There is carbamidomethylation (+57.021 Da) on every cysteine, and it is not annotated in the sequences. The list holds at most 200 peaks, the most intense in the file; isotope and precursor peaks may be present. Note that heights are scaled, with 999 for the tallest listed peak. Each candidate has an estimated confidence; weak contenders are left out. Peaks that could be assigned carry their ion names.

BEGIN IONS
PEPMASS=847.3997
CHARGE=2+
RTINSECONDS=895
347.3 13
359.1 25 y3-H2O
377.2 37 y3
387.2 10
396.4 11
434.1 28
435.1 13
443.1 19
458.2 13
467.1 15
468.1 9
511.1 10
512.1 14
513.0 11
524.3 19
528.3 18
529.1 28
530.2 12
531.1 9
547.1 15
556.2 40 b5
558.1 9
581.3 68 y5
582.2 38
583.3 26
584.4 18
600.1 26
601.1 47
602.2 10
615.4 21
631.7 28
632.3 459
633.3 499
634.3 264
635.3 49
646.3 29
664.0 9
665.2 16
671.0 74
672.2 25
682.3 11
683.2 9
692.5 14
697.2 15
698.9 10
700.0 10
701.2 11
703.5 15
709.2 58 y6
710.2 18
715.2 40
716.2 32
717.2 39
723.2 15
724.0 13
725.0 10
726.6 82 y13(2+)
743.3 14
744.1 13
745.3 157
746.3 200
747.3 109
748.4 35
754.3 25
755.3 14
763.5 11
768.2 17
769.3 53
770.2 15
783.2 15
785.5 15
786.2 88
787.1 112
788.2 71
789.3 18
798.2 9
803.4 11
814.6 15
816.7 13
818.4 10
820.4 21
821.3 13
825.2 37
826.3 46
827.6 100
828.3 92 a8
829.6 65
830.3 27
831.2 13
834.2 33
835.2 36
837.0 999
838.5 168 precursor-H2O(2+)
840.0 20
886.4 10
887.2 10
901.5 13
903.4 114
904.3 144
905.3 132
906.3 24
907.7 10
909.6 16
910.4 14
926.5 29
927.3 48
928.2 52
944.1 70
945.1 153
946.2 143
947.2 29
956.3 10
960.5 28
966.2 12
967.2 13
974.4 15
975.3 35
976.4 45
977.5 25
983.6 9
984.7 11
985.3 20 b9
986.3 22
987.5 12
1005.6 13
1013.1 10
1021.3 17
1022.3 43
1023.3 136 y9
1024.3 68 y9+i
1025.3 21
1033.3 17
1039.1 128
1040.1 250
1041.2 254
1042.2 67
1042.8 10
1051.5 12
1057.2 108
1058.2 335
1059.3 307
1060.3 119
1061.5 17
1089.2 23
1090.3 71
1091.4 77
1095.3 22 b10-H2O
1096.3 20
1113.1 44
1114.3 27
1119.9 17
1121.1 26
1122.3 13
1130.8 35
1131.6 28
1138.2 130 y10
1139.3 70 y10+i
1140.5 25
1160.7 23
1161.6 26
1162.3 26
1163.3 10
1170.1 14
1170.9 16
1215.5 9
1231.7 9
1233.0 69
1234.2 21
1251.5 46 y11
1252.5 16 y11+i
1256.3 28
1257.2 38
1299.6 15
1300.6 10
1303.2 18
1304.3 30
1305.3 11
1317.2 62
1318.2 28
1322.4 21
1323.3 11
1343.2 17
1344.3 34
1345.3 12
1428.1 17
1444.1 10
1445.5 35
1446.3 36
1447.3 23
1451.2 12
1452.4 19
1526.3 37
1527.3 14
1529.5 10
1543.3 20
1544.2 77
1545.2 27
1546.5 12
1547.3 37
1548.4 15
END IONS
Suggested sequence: IEEALDGQEQGFETK (very likely, 90%)
Modifications: none | Chemical formula: C72H112N18O29 | Monoisotopic mass: 1692.7843 Da | Intensity explained: 11%

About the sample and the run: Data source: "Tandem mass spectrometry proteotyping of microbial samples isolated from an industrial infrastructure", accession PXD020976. Proteins were cut into peptides with trypsin. The instrument in this experiment was LTQ Orbitrap. Fragment m/z values are accurate only to about 0.5.